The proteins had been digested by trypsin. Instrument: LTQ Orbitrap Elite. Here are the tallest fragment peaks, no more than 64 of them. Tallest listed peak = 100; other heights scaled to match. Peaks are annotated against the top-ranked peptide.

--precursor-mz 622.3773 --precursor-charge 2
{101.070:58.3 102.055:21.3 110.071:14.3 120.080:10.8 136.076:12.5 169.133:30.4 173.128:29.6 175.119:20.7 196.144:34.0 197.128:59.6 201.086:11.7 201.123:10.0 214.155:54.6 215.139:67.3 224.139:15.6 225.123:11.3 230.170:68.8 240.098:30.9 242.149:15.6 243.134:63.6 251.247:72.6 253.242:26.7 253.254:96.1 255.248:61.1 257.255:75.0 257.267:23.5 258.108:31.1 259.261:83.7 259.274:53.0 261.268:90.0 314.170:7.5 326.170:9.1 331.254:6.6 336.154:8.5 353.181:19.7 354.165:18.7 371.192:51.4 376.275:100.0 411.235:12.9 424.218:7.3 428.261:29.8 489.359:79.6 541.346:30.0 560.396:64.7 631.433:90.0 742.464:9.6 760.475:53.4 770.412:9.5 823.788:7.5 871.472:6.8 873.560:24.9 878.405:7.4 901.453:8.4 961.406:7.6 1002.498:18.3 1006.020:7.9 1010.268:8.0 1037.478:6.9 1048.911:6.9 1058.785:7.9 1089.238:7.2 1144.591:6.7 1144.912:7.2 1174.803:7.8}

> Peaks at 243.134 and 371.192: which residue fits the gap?
The distance between the peaks is 128.058, which fits the residue mass of glutamine (Q), 128.059.

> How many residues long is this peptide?
9 residues long.

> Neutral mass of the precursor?
1242.740 Da; that is (m/z − 1.00728) times 2.

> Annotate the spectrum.
376.28 y1, 489.36 y2, 560.40 y3, 631.43 y4, 760.48 y5, 873.56 y6, 243.13 b2, 371.19 b3, 742.46 y5-H2O, 225.12 b2-H2O, 353.18 b3-H2O, 354.17 b3-NH3, 215.14 a2, 314.17 internal LEA, 101.07 Q immonium, 102.06 E immonium, 230.17 tag ion

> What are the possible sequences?
IEQLEAALK[+229.1629]
Assignment confidence: 99%
Close rivals: none

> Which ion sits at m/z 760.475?
What appears at m/z 760.475 is y5, namely the last 5 residues (EAALK), charge 1+.

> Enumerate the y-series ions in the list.
y1, y2, y3, y4, y5 and y6.

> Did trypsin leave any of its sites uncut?
No.